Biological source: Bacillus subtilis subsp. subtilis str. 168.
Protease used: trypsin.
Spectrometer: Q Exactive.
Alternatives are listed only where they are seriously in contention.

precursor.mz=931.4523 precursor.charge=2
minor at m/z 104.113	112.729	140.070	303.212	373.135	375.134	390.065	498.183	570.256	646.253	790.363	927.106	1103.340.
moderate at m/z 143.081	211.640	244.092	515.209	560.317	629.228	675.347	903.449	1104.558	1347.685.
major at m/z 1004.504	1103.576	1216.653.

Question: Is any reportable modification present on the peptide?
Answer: None.

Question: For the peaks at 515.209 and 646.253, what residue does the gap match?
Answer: Between the peaks lies a gap of 131.044, matching methionine (M), for which the residue mass is 131.040.

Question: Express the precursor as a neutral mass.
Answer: The calculation (m/z − 1.00728) × 2 returns 1860.890 Da.

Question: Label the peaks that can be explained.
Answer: y2 at 303.212; y4 at 560.317; y5 at 675.347; y6 at 790.363; y7 at 903.449; y8 at 1004.504; y9 at 1103.576; y10 at 1216.653; y11 at 1347.685; b2 at 143.081; b5 at 515.209; b6 at 646.253; b5-NH3 at 498.183; b6-NH3 at 629.228; internal EN at 244.092; internal ENE at 373.135; internal NEM at 375.134

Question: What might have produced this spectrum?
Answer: AAENEMIVTLDDQERK (high, 99%)

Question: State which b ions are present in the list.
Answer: b2, b5 and b6.

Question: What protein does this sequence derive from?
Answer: Phenylalanine--tRNA ligase beta subunit (pheT, P17922), residues 290 to 305.